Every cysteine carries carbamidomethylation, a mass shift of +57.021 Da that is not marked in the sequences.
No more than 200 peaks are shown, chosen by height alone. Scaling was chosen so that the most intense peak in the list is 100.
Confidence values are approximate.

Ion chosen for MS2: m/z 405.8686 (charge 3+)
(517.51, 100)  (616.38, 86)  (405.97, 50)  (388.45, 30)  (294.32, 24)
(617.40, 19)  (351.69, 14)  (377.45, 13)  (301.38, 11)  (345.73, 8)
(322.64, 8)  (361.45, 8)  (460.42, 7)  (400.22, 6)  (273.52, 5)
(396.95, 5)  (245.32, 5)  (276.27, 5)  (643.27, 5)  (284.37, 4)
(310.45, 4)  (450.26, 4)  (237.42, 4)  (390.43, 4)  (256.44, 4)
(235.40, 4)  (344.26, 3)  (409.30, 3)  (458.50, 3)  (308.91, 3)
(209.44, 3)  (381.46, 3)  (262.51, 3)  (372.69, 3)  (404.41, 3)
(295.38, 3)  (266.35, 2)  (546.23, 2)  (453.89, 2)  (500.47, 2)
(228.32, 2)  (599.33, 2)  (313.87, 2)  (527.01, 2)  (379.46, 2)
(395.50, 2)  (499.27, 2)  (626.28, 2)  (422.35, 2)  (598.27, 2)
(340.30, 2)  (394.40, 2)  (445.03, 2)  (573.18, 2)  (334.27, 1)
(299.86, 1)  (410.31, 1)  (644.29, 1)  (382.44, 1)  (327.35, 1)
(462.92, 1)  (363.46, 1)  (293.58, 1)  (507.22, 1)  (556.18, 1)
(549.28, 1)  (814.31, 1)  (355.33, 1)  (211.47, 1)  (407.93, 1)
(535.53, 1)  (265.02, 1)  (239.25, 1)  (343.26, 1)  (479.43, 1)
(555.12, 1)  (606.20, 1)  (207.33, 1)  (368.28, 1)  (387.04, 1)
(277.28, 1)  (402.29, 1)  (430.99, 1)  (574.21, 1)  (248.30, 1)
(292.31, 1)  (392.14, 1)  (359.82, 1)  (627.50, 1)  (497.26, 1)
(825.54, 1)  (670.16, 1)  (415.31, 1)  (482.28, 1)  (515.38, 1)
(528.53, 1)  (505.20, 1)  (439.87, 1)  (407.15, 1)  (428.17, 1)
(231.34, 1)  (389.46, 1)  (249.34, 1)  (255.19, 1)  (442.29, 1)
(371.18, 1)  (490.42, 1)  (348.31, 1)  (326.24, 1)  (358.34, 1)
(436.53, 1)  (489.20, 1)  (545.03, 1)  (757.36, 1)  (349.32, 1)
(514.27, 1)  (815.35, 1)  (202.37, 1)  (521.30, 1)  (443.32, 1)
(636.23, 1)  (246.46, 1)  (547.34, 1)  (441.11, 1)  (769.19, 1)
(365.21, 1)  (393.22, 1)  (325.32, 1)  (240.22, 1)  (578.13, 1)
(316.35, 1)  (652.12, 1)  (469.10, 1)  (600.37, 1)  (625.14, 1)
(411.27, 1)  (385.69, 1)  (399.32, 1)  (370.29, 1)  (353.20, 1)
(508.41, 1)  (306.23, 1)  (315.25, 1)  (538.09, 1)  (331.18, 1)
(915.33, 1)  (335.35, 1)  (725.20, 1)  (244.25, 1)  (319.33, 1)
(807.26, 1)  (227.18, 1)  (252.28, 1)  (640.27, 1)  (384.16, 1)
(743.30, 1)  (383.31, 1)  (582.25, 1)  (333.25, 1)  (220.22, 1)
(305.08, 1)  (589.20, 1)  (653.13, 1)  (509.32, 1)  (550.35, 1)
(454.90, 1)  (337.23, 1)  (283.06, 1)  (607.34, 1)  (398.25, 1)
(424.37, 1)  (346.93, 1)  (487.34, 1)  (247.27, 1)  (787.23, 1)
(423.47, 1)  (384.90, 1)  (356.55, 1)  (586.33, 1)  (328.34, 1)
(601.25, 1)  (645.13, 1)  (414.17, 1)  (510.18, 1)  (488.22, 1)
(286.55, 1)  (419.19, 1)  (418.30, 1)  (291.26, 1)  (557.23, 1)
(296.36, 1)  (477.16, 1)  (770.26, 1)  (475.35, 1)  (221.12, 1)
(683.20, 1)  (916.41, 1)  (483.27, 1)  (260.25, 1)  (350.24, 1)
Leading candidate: YHTGNPHVYK
P(correct): 99%
Mods: none | Elemental formula: C56H78N16O15 | Mass error: +0.6 ppm | Intensity explained: 7% | Bonds covered: 4 of 9 | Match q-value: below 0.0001 | Protein match: Glucose-6-phosphate 3-dehydrogenase (ntdC, O07564) | Residues the ladder does not order: Y1-H2, T3-N5, P6-H7, Y9-K10
Ion assignments: 301.38 b2, 310.45 y2, 322.64 y5²⁺, 345.73 y9-H2O³⁺, 409.30 y3, 453.89 b8²⁺, 458.50 y8²⁺

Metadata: Derived from Bacillus subtilis subsp. subtilis NCIB 3610 = ATCC 6051 = DSM 10. Recorded for this sample: strain: NCIB 3610; material: pellicle biofilm cells; time: 32 h. Digested with trypsin. Frag. method: HCD. Expect fragment mass errors of up to 0.5 m/z.